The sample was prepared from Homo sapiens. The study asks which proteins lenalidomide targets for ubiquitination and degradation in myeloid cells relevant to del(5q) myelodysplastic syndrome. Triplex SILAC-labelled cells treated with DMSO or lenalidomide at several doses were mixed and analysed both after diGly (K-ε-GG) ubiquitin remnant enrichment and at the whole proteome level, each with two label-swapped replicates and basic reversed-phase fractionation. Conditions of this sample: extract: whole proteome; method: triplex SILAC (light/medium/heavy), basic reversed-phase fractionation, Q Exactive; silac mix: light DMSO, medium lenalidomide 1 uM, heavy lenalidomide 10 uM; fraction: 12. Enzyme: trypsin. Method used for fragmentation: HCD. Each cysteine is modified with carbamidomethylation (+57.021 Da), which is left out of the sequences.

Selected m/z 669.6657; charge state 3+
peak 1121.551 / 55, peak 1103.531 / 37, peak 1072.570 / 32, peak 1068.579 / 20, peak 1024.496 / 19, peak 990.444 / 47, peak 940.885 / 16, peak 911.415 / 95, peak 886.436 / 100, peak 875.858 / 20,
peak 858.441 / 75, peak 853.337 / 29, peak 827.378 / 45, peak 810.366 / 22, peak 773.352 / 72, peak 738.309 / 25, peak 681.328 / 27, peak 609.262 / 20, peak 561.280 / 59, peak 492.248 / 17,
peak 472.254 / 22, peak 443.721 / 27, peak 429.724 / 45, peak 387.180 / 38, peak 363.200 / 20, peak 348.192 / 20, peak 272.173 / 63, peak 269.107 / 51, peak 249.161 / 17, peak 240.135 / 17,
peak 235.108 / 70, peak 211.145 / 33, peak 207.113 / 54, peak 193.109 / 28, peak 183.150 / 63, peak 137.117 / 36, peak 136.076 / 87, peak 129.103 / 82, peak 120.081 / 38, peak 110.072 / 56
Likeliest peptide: MRHGFSGIPITETGTMGSK
Confidence: highly likely
Modifications: none
Calculated monoisotopic mass: 2005.9714 Da
Error: +1.9 ppm
Bond coverage: 6 of 18
Organism: Homo sapiens
Neutral mass: 2005.975 Da
Peak labels: {"110.072": "imm(H)", "120.081": "imm(F)", "129.103": "y1-18", "387.180": "b7^2", "443.721": "b8^2", "492.248": "b9^2", "561.280": "y11^2", "681.328": "y7", "773.352": "b7", "810.366": "y8", "858.441": "a8", "886.436": "b8", "911.415": "y9", "1024.496": "y10", "1103.531": "y11-18", "1121.551": "y11"}